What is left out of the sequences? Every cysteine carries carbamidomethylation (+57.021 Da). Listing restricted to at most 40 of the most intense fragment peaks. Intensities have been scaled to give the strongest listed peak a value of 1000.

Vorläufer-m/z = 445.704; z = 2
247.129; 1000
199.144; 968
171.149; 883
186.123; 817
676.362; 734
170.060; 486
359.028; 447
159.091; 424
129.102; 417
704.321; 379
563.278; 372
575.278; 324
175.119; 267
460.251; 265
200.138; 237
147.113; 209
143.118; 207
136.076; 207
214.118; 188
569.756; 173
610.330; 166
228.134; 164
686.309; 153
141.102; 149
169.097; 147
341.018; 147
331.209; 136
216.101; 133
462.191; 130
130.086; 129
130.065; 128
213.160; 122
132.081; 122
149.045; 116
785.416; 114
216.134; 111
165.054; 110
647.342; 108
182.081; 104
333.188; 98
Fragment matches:
imm(W)	159.091
y1	175.119
y3	331.209
y4	460.251
y5	575.278
y6-H2O	686.309
y6	704.321
Putative peptide: WEDEGVR, 99%
Modified residues: none
Elemental formula: C38H55N11O14
Calculated monoisotopic mass: 889.3930 Da
Explained intensity: 17%
Bonds covered: 5 of 6
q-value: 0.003
From protein: Guanine nucleotide-binding protein G(s) subunit alpha isoforms short (GNAS, P04896)
Protein positions: 154-160
Protein's organism: Bos taurus
Termini: one end was not made by the enzyme
Order not shown by the fragments: G5-V6

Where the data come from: The sample under study is from Bos taurus. The sample: material: rod outer segment membranes. The digest was prepared with trypsin. Measured on Orbitrap Exploris 480 (HCD).